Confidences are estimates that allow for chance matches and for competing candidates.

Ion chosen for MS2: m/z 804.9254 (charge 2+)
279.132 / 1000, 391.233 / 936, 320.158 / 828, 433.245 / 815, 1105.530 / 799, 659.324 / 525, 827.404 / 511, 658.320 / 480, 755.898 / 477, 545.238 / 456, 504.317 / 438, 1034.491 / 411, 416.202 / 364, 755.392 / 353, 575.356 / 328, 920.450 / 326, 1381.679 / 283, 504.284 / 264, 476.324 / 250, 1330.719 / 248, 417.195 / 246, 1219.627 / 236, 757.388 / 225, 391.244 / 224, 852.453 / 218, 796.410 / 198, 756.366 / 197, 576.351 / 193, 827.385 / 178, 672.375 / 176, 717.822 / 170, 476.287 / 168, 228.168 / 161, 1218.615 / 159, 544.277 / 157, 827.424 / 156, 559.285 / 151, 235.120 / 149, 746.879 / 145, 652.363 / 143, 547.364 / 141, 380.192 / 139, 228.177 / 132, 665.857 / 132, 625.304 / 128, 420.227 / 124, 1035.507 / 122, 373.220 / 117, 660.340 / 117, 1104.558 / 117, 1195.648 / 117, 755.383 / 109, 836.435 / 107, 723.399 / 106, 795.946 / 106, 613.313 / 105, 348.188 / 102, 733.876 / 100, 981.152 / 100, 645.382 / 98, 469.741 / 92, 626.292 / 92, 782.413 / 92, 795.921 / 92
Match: VKYIANYVLEHPY (0.99)
Elemental formula: C78H113N17O20
Error: +0.9 ppm
Matched intensity: 55%
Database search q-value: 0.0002
Protein: Carboxypeptidase B (Cpb1, B2RS76)
Protein positions: 403-415
Precursor neutral mass: 1607.836 Da
Order not fixed by the main ion series: E10-H11, P12-Y13
Identified fragments:
279.132  y2 +PY
545.238  y4 +EH
658.320  y5 +L
757.388  y6 +V
920.450  y7 +Y
1034.491  y8 +N
1105.530  y9 +A
1218.615  y10 +I
1381.679  y11 +Y
755.392  y12(2+) +K
228.168  b2 +VK
391.233  b3 +Y
504.317  b4 +I
575.356  b5 +A
852.453  b7 +NY
1330.719  b11
665.857  b11(2+)
746.879  y12-NH3(2+)
373.220  b3-H2O
672.375  b6-NH3
476.324  a4
795.921  parent-H2O(2+)
796.410  parent-NH3(2+)
235.120  int. HP
380.192  int. LEH
476.287  int. KYIA
755.898  y12(2+) 13C
1219.627  y10 13C

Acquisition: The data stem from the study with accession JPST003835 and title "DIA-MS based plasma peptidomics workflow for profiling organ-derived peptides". The biological material was derived from Mus musculus. Endogenous peptide extraction from mouse plasma (6 µL equivalent) and organs (400 µg equivalent); timsTOF HT LC-MS with DDA and DIA acquisition; some liver DDA runs compare precursor charge ranges 1-5 and 2-5. Conditions of this sample: material: pancreas; extract: endogenous peptide extract. The peptides were measured without protease digestion. MS instrument: timsTOF HT.